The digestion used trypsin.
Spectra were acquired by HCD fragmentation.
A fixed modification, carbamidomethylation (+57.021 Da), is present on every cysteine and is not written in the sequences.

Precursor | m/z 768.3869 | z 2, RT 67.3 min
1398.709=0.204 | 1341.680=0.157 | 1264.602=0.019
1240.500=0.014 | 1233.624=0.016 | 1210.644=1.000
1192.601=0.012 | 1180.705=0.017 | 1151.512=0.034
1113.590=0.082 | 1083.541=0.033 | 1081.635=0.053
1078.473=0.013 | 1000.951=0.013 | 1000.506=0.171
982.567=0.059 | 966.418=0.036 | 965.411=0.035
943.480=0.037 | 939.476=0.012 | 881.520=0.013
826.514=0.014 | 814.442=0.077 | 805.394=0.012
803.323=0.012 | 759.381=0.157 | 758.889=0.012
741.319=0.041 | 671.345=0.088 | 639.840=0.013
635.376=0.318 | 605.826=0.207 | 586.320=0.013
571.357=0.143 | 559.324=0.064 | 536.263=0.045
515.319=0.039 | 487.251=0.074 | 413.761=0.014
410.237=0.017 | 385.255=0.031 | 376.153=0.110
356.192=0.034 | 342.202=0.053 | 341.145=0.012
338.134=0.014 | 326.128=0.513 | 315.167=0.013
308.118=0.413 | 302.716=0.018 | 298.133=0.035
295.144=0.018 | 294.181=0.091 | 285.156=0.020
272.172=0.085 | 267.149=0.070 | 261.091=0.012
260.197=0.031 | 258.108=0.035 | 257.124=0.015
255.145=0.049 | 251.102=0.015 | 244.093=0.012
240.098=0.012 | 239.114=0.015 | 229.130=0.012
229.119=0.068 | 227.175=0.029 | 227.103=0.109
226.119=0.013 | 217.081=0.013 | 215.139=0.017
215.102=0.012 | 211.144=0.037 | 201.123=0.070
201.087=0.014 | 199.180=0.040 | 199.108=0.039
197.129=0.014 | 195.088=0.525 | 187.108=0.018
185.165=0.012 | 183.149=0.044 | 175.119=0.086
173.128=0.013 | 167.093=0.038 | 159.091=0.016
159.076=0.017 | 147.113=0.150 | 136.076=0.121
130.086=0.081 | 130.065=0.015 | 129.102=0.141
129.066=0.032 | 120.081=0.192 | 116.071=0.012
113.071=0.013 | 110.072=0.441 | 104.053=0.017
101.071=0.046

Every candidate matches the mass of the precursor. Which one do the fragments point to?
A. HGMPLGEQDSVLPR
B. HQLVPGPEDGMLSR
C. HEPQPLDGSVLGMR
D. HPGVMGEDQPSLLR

Chosen: A (HGMPLGEQDSVLPR).

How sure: 99%
Fragment matches: {"1210.644": "y11", "195.088": "b2", "326.128": "b3", "110.072": "imm. H", "308.118": "b3-H2O", "605.826": "y11²⁺", "1398.709": "y13", "1000.506": "y9", "1341.680": "y12", "759.381": "parent-H2O²⁺", "571.357": "y5", "671.345": "y12²⁺", "175.119": "y1", "272.172": "y2", "1113.590": "y10", "814.442": "y7", "255.145": "y2-NH3", "101.071": "imm. Q", "536.263": "b5", "183.149": "int. PL-CO", "167.093": "a2", "211.144": "int. PL", "943.480": "y8", "966.418": "b9+i", "298.133": "a3", "965.411": "b9", "258.108": "int. EQ", "1151.512": "b11", "385.255": "y3", "1264.602": "b12", "187.108": "int. SV", "104.053": "imm. M", "240.098": "int. EQ-H2O", "244.093": "int. QD"}